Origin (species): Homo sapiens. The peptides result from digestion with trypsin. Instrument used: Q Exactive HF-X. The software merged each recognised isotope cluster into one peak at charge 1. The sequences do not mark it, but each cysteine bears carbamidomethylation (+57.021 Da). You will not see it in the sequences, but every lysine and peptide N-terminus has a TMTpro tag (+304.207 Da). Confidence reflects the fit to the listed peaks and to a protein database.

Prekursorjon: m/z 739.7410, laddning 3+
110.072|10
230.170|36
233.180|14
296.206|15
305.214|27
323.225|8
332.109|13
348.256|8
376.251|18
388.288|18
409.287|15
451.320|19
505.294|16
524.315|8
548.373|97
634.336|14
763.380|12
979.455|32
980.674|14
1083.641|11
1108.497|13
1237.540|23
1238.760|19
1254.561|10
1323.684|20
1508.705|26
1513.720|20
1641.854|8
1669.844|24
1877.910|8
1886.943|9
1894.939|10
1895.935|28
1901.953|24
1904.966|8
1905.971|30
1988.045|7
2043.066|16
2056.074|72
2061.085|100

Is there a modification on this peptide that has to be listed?
No.

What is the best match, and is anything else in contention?
* AEEETDEEKPK | 0.99

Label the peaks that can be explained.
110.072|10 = n/a
230.170|36 = n/a
233.180|14 = n/a
296.206|15 = n/a
305.214|27 = tag ion
323.225|8 = n/a
332.109|13 = n/a
348.256|8 = a1
376.251|18 = b1
388.288|18 = n/a
409.287|15 = n/a
451.320|19 = y1
505.294|16 = b2
524.315|8 = n/a
548.373|97 = y2
634.336|14 = b3
763.380|12 = b4
979.455|32 = b6
980.674|14 = y3
1083.641|11 = n/a
1108.497|13 = b7
1237.540|23 = b8
1238.760|19 = y5
1254.561|10 = n/a
1323.684|20 = n/a
1508.705|26 = n/a
1513.720|20 = n/a
1641.854|8 = a9
1669.844|24 = b9
1877.910|8 = n/a
1886.943|9 = n/a
1894.939|10 = n/a
1895.935|28 = n/a
1901.953|24 = n/a
1904.966|8 = n/a
1905.971|30 = n/a
1988.045|7 = n/a
2043.066|16 = n/a
2056.074|72 = n/a
2061.085|100 = n/a

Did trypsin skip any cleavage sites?
There are none.

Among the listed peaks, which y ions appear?
y1, y2, y3 and y5.

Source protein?
Ubiquitin carboxyl-terminal hydrolase 25 (USP25, Q9UHP3), residues 282 to 292.

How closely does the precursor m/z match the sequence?
Calculated m/z 739.7404 implies an error of +0.8 ppm.